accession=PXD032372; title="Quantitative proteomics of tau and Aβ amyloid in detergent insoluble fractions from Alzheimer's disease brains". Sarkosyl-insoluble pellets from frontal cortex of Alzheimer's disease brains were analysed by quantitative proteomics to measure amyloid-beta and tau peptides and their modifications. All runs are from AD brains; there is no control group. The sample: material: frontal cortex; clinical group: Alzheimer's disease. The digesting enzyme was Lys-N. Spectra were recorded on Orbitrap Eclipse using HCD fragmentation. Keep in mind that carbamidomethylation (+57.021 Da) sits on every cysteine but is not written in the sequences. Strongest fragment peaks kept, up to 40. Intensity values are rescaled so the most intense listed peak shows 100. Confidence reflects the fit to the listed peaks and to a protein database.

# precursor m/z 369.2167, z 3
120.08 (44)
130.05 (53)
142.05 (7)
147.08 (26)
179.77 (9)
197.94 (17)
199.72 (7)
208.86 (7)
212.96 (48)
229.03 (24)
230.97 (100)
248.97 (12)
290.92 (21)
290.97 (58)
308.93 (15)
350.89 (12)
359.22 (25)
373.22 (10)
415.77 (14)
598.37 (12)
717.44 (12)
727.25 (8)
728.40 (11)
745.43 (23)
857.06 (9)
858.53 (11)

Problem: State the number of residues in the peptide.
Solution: A total of 9 residues.

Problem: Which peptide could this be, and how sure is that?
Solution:
* KRLEAFLTQ (99%)

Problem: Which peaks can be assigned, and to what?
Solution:
120.08,Imm-F
130.05,y1-NH3
147.08,y1
373.22,b6^2
598.37,b5
717.44,a6
728.40,b6-NH3
745.43,b6
858.53,b7

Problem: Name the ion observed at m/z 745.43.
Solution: m/z 745.43, ion b6, the first 6 residues (KRLEAF), charge 1+.